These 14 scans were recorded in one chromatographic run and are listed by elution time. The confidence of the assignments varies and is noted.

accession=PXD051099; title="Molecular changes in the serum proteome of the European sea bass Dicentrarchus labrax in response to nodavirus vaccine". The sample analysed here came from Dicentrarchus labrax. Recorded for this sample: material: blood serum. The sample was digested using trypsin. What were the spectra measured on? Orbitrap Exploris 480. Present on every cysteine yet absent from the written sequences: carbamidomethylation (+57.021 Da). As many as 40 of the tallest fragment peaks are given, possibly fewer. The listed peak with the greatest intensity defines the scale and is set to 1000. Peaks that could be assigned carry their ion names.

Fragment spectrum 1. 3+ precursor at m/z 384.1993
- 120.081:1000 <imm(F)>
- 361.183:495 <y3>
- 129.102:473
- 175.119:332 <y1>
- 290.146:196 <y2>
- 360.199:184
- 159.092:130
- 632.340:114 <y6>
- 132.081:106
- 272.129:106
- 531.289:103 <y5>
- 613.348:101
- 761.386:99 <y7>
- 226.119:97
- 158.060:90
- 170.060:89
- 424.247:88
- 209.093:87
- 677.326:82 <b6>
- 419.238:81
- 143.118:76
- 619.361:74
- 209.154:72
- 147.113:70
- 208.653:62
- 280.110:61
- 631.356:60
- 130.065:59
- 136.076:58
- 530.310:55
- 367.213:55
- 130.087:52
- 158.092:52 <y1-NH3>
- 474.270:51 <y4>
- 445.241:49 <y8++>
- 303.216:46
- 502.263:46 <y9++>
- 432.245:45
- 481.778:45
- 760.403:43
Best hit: FNKETGLAN[Deamidated]R (99%)
Share of listed intensity explained: 51%
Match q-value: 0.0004

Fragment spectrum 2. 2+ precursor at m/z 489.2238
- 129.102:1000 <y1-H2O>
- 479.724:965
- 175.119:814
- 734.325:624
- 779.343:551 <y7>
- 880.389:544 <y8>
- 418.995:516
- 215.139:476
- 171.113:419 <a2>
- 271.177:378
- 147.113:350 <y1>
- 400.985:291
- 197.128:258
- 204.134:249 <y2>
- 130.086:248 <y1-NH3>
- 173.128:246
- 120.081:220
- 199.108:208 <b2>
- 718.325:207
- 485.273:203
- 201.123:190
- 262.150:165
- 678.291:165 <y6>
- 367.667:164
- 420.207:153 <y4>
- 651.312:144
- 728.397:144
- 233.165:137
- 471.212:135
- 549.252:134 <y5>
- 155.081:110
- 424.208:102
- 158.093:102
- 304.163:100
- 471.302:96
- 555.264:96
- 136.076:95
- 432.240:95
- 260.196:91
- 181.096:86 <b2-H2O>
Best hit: PTTEESEGK (99%)
Share of listed intensity explained: 36%
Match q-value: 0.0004
Termini: one end was not made by the enzyme

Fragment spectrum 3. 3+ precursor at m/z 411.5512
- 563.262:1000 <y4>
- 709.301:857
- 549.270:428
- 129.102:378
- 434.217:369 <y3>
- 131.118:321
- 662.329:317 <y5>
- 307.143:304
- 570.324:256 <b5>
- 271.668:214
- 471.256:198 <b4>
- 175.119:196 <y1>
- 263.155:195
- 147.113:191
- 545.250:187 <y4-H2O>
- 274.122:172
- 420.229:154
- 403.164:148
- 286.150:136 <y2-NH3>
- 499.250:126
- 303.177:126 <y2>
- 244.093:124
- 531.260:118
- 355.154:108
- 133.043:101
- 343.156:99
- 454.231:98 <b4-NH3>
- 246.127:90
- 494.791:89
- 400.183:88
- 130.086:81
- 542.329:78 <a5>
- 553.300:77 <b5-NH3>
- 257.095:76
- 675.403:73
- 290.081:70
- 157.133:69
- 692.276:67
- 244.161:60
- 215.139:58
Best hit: VKDQVVEMQR picked at isotope +1 (90%)
Share of listed intensity explained: 38%
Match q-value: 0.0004

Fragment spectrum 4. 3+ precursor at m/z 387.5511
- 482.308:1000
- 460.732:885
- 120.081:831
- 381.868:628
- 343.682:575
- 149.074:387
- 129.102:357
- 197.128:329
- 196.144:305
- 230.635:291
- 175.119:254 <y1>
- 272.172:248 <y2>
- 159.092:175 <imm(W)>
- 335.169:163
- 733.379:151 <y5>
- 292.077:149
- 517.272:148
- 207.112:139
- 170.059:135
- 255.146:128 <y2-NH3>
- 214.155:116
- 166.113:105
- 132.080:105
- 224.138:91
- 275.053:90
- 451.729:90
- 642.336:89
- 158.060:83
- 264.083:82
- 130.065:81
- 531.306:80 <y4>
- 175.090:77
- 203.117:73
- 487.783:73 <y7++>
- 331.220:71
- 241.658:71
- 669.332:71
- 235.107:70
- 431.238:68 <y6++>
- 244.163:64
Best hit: WLKW[Oxidation]MKPR (30%) / WLKWM[Oxidation]KPR (5%)
Too few site-determining ions to place the modification firmly.

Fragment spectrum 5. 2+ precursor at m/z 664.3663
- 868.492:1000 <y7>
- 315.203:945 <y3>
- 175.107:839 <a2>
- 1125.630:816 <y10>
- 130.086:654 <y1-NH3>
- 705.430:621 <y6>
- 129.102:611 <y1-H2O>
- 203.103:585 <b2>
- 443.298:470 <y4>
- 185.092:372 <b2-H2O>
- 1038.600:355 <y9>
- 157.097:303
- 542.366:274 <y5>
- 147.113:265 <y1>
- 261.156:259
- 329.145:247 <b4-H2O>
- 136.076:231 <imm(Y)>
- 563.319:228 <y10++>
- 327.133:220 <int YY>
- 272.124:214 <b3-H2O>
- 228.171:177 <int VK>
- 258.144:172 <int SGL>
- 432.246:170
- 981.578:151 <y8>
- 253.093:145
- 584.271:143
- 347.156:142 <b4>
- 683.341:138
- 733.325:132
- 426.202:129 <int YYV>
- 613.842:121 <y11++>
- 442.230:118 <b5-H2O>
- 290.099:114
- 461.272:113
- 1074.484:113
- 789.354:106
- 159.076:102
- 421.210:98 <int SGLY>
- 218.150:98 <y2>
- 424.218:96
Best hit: TTSGLYYVKPAK (99%)
Share of listed intensity explained: 84%
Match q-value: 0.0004
Termini: one end was not made by the enzyme

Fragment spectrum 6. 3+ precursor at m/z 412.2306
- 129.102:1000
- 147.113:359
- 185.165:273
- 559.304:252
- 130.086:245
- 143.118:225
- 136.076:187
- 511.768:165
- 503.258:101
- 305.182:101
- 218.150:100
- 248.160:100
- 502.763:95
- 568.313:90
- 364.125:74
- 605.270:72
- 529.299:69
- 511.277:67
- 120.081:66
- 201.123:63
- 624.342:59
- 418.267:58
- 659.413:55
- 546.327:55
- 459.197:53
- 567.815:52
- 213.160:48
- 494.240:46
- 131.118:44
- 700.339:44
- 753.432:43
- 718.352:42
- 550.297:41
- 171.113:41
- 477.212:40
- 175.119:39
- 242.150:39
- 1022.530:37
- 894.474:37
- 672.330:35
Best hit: unidentified

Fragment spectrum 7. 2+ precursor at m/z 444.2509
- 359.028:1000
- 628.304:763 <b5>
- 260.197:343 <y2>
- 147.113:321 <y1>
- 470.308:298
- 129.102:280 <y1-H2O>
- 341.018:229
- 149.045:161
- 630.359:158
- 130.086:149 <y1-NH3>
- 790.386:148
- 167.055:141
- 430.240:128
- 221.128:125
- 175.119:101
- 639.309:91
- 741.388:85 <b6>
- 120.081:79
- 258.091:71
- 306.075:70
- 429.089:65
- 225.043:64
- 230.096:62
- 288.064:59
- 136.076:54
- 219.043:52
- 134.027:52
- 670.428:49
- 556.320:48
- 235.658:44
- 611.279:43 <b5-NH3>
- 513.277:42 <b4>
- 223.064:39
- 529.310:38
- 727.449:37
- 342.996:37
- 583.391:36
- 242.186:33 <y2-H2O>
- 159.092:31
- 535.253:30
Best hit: NRIEDIK (90%)
Share of listed intensity explained: 36%
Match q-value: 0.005
Termini: one end was not made by the enzyme

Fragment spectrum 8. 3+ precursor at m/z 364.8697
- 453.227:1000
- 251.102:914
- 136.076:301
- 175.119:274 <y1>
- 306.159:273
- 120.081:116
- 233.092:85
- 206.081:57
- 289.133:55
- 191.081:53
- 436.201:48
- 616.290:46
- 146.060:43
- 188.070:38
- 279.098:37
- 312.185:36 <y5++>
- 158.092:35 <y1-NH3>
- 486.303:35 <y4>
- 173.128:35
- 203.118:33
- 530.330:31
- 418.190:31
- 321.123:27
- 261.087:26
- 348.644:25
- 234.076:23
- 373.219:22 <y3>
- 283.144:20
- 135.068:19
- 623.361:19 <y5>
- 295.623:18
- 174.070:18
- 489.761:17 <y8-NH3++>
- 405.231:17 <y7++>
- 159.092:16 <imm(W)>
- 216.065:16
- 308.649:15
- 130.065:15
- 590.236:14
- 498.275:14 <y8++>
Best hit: PWSVHITPR (85%)
Share of listed intensity explained: 12%
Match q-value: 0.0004
Termini: one end was not made by the enzyme

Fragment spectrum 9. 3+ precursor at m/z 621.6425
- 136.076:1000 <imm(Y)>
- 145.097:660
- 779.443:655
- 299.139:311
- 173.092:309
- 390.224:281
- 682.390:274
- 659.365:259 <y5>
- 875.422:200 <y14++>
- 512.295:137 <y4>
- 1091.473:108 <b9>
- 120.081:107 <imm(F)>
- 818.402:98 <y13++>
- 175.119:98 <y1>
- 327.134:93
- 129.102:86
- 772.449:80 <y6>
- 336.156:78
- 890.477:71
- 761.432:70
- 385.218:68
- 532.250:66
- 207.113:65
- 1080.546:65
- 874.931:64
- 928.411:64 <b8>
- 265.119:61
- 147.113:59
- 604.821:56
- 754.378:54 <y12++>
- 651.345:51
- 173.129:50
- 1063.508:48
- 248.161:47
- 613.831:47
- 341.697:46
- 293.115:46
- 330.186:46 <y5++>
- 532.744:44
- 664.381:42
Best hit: INQDRQ[Deamidated]DGYIFSLHR (75%) / INQ[Deamidated]DRQDGYIFSLHR (15%)
Too few site-determining ions to place the modification firmly.

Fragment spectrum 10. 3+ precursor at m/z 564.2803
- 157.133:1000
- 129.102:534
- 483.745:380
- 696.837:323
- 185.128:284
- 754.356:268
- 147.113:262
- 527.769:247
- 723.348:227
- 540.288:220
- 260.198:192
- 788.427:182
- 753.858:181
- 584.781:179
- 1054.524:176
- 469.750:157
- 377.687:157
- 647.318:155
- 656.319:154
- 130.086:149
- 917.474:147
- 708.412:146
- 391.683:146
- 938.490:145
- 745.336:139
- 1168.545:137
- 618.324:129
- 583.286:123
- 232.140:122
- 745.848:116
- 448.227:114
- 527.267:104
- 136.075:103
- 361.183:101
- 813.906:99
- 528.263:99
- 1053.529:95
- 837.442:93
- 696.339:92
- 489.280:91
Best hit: no reliable match

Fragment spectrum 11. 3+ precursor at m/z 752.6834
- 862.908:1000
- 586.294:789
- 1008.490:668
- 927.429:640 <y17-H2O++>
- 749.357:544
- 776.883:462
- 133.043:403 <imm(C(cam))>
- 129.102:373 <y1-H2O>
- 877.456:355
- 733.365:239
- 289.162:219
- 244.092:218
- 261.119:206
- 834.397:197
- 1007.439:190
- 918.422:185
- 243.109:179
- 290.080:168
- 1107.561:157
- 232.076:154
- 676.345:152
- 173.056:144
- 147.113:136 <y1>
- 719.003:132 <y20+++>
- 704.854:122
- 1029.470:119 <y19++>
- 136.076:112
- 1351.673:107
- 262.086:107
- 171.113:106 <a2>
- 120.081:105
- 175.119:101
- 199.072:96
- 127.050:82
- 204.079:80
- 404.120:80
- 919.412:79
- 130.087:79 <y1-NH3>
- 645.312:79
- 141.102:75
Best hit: TPADVTTLSVEVKPEADCTGK with a calcium ion in place of two protons (+37.947 Da) (unlocalised) (40%)

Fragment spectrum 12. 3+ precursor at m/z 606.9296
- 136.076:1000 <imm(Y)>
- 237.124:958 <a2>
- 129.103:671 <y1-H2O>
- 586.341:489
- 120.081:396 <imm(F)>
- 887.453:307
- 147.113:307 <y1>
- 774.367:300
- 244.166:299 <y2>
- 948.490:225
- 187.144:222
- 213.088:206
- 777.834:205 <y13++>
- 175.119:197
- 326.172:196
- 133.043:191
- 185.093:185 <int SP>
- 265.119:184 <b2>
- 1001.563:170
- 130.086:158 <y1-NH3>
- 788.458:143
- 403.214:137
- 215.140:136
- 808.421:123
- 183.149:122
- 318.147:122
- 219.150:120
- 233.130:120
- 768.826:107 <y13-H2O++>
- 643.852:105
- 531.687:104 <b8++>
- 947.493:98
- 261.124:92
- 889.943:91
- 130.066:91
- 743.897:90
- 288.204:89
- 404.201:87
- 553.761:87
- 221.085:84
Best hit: TYFSHWSDLSPESPK with a potassium ion in place of a proton (+37.956 Da); the site is not settled (40%)

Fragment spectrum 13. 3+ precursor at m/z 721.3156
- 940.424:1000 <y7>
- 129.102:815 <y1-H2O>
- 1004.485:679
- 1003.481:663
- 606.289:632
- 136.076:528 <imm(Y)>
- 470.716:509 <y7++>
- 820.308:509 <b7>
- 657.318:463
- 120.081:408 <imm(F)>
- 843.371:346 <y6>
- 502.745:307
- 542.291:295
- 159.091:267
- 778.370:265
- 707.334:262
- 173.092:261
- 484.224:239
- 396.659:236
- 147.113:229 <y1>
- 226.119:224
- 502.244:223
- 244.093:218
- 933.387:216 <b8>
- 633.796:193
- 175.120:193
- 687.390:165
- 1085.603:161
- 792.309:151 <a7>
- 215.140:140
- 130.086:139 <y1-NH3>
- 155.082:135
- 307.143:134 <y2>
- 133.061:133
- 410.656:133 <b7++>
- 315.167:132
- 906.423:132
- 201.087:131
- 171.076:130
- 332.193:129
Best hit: CGR[Deamidated]GECVLTSTPPFYECK (35%)

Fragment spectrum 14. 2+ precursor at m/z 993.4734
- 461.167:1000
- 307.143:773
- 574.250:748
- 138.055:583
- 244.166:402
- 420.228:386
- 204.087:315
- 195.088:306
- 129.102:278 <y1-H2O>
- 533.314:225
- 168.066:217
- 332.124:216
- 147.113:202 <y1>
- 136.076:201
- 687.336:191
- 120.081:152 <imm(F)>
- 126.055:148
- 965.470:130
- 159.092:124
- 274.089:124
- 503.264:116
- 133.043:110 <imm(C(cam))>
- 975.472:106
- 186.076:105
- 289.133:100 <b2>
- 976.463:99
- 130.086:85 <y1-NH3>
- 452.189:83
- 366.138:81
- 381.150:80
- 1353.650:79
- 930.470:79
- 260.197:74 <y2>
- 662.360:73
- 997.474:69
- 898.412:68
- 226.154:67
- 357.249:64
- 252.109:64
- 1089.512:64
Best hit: KCASCDETLIDGDFIIK picked at isotope +1 (55%)